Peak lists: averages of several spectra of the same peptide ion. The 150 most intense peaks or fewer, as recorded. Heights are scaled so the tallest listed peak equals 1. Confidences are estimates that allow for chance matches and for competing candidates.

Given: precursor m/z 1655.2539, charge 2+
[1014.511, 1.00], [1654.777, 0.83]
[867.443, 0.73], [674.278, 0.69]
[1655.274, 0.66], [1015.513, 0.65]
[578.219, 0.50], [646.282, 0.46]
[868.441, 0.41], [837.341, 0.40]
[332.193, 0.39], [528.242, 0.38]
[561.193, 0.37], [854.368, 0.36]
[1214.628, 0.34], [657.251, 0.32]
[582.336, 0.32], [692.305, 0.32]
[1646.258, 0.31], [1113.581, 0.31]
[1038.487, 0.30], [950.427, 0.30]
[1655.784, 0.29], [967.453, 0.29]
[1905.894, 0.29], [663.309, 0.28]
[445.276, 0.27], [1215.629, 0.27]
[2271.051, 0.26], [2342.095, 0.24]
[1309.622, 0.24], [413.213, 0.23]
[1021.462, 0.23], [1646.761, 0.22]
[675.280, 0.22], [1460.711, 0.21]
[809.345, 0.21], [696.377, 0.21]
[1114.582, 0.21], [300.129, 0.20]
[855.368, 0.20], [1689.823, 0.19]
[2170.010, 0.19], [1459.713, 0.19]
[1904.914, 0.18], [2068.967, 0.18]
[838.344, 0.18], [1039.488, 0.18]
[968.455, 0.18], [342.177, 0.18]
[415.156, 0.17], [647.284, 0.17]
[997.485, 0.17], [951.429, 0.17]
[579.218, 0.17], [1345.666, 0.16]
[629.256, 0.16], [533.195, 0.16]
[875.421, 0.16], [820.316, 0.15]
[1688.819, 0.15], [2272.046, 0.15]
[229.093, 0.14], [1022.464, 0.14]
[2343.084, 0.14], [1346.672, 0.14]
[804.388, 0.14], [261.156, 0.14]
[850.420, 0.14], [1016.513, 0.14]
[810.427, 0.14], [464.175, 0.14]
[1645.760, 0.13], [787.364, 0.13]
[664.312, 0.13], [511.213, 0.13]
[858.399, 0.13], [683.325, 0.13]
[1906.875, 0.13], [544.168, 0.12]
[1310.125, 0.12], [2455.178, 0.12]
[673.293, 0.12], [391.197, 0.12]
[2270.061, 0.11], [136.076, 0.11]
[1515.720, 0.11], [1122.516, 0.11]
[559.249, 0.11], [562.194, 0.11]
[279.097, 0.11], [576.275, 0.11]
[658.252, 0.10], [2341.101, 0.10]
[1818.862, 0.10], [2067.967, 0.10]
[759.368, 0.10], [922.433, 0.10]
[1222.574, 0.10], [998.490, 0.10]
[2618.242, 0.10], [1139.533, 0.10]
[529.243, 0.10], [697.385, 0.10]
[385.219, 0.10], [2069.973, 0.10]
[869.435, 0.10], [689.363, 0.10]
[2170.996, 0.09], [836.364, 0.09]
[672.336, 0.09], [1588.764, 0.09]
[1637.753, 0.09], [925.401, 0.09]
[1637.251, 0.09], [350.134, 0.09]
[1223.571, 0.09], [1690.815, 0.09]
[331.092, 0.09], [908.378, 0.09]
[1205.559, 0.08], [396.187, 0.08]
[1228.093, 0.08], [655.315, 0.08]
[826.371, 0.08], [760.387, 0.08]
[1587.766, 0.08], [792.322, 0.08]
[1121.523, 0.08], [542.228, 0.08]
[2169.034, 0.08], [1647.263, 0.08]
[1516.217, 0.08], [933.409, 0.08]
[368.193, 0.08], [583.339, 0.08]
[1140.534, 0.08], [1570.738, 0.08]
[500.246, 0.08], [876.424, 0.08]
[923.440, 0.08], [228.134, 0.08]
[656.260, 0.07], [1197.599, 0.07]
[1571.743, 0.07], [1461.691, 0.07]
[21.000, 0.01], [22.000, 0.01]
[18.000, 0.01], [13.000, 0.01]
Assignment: YDANN(deam)IYLATTYSETQN(deam)MTVFGNNHIANK
Probability: 65%
Could also be: YDANNIYLATTYSETQ(deam)N(deam)MTVFGNNHIANK - 25%; YDANN(deam)IYLATTYSETQ(deam)NMTVFGNNHIANK - 5%
The peaks do not settle the modification site.
Assignments, taking the likeliest candidate: 261.156 [y2 +NK], 332.193 [y3 +A], 445.276 [y4 +I], 582.336 [y5 +H], 696.377 [y6 +N], 810.427 [y7 +N], 867.443 [y8 +G], 1014.511 [y9 +F], 1113.581 [y10 +V], 1214.628 [y11 +T], 1345.666 [y12 +M], 1460.711 [y13 +N(deam)], 1588.764 [y14 +Q], 1689.823 [y15 +T], 1818.862 [y16 +E], 1905.894 [y17 +S], 2068.967 [y18 +Y], 2170.010 [y19 +T], 2271.051 [y20 +T], 2342.095 [y21 +A], 2455.178 [y22 +L], 1228.093 [y22++], 2618.242 [y23 +Y], 1309.622 [y23++], 279.097 [b2 +YD], 350.134 [b3 +A], 464.175 [b4 +N], 692.305 [b6 +N(deam)I], 850.420 [y8-NH3], 997.485 [y9-NH3], 1197.599 [y11-NH3], 1570.738 [y14-H2O], 561.193 [b5-H2O], 674.278 [b6-H2O], 837.341 [b7-H2O], 950.427 [b8-H2O], 1021.462 [b9-H2O], 1122.516 [b10-H2O], 1646.258 [precursor-H2O++], 1655.274 [precursor++], 229.093 [internal NN], 136.076 [Imm-Y], 562.194 [b5-H2O isotope], 583.339 [y5 isotope], 675.280 [b6-H2O isotope], 697.385 [y6 isotope], 838.344 [b7-H2O isotope], 868.441 [y8 isotope], 869.435 [y8 2nd isotope], 951.429 [b8-H2O isotope], 998.490 [y9-NH3 isotope], 1015.513 [y9 isotope], 1016.513 [y9 2nd isotope], 1022.464 [b9-H2O isotope], 1114.582 [y10 isotope], 1215.629 [y11 isotope], 1310.125 [y23++ isotope], 1346.672 [y12 isotope], 1461.691 [y13 isotope], 1571.743 [y14-H2O isotope], 1646.761 [precursor-H2O++ isotope], 1647.263 [precursor-H2O++ 2nd isotope], 1655.784 [precursor++ isotope], 1690.815 [y15 isotope], 1906.875 [y17 isotope], 2069.973 [y18 isotope], 2170.996 [y19 isotope], 2272.046 [y20 isotope], 2343.084 [y21 isotope]

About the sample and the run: The sample derives from Escherichia coli. Fragmentation was done with HCD.